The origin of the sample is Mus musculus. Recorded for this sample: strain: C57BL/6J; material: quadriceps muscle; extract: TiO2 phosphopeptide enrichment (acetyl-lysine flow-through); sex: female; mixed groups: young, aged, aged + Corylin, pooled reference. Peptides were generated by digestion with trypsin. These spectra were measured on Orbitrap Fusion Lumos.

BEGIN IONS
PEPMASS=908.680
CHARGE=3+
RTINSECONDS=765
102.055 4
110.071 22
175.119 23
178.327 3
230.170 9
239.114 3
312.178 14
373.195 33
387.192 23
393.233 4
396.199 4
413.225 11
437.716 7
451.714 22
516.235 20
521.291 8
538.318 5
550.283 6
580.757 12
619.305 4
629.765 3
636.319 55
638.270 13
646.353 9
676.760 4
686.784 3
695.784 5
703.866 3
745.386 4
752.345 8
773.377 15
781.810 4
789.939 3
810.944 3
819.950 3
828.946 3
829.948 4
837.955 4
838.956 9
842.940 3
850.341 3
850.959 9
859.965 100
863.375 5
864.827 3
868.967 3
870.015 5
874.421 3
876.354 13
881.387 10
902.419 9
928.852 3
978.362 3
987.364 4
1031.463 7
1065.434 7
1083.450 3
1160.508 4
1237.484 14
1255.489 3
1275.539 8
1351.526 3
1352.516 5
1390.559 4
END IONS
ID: (+229.16)-YQDHEEENDGDS(+79.97)DEDSHTHR, confident, 98%
Modified residues: a TMT 6/10/11-plex tag on the N-terminus and phosphorylation on S12
Molecular formula: C102[13C]4H152N32[15N]O50P
Theoretical neutral mass: 2723.0208 Da
Share of listed intensity explained: 55%
Protein: Histidine-rich calcium-binding protein (Hrc, Q9WVE4)
Location: 238-257
Protein's organism: Mus musculus
Precursor neutral mass: 2723.018 Da
Stretches of unproven order: N8-D13, D15-S16
Interpreted peaks:
ion	m/z
y1	175.119
y2	312.178
y3	413.225
y4	550.283
y6	752.345
y7	881.387
b1	393.233
b2	521.291
b3	636.319
b4	773.377
b4^2	387.192
b5	902.419
b5^2	451.714
b6	1031.463
b6^2	516.235
b7	1160.508
b7^2	580.757
y3-NH3	396.199
y5-H2O	619.305
y7-H2O	863.375
y9-H3PO4	1065.434
y11-H3PO4	1237.484
y12-H3PO4	1352.516
y12-H3PO4^2	676.760
b9-NH3^2	686.784
a4	745.386
a5	874.421
internal HT	239.114
Imm-E	102.055
Imm-H	110.071
whole tag	230.170